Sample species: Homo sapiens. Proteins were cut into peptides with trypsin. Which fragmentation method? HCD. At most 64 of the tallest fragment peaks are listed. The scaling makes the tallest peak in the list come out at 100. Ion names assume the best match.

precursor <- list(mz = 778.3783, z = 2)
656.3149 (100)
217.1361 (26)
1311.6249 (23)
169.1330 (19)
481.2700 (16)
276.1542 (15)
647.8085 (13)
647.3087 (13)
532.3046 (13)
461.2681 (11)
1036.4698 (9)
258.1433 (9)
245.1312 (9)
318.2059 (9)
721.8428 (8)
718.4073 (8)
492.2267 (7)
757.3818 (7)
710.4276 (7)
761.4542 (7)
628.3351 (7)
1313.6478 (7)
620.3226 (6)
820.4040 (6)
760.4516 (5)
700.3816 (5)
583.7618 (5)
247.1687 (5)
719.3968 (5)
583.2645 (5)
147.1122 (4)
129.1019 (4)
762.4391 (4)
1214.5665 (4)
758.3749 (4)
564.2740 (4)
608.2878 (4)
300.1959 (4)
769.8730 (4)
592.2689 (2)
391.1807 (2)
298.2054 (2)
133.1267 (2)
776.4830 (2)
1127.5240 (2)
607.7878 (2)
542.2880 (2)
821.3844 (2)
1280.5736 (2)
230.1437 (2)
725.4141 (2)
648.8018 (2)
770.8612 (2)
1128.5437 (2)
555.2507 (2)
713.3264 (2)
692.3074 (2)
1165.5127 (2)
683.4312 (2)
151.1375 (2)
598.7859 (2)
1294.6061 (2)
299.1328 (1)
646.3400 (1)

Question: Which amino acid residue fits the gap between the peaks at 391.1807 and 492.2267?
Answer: A difference of 101.0460 is observed; it matches threonine (T), residue mass 101.0477.

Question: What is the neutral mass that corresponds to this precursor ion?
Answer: That works out to 1554.742 Da: (m/z − 1.00728) × 2.

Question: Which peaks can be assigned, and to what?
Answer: 147.1122 is y1; 276.1542 is y2; 391.1807 is y3; 492.2267 is y4; 620.3226 is y5; 757.3818 is y6; 564.2740 is y9^2; 1214.5665 is y10; 607.7878 is y10^2; 1311.6249 is y11; 656.3149 is y11^2; 245.1312 is b2; 129.1019 is y1-H2O; 258.1433 is y2-H2O; 598.7859 is y10-H2O^2; 1294.6061 is y11-NH3; 647.3087 is y11-H2O^2; 647.8085 is y11-NH3^2; 713.3264 is y12-NH3^2; 217.1361 is a2; 299.1328 is PSN internal; 555.2507 is PSNQQ internal; 692.3074 is PSNQQH internal

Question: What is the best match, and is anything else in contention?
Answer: LMPSNQQHKTDEK - 99%

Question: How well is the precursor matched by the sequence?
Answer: Error -2.6 ppm vs. calculated m/z 778.3803.